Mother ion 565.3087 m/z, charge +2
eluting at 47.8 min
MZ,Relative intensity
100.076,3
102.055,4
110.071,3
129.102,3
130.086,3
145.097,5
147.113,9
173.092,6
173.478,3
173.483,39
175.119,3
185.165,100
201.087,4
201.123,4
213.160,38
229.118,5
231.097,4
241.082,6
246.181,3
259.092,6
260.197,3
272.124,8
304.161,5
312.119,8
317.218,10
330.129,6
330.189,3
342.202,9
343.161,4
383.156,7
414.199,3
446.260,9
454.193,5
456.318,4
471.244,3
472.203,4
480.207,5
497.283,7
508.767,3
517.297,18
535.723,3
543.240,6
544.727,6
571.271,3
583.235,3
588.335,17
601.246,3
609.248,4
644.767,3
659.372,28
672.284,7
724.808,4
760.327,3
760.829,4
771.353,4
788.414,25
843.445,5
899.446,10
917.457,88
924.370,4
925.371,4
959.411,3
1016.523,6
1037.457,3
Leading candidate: LVEEAAAEAVK [0.99]
Elemental formula: C49H84N12O18; Precursor mass error: +0.2 ppm; Matched intensity: 73%; Bonds covered: 10 of 10; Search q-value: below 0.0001; Protein's organism: Chlamydomonas reinhardtii; Measured neutral mass: 1128.603 Da
Peaks accounted for: {"102.055": "E immonium", "129.102": "y1-H2O", "130.086": "y1-NH3", "147.113": "y1", "173.092": "internal EA-CO", "185.165": "a2", "201.087": "internal EA", "201.123": "internal VE-CO", "213.160": "b2", "229.118": "internal VE", "231.097": "internal EE-CO", "241.082": "internal EE-H2O", "246.181": "y2", "259.092": "internal EE", "272.124": "internal EAA", "312.119": "internal EEA-H2O", "317.218": "y3", "330.129": "internal EEA", "330.189": "y7(2+)", "342.202": "b3", "343.161": "internal EAAA", "446.260": "y4", "471.244": "b4", "508.767": "y10(2+)", "517.297": "y5", "588.335": "y6", "659.372": "y7", "788.414": "y8", "899.446": "y9-H2O", "917.457": "y9", "1016.523": "y10"}

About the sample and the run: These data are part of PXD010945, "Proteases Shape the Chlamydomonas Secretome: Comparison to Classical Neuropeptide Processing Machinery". Origin (species): Chlamydomonas reinhardtii. Recorded for this sample: material: soluble secretome of mating gametes; extract: SDS-PAGE gel slice, tryptic digest. The peptides come from proteins digested with trypsin. Spectra from Orbitrap Fusion, fragmentation method HCD.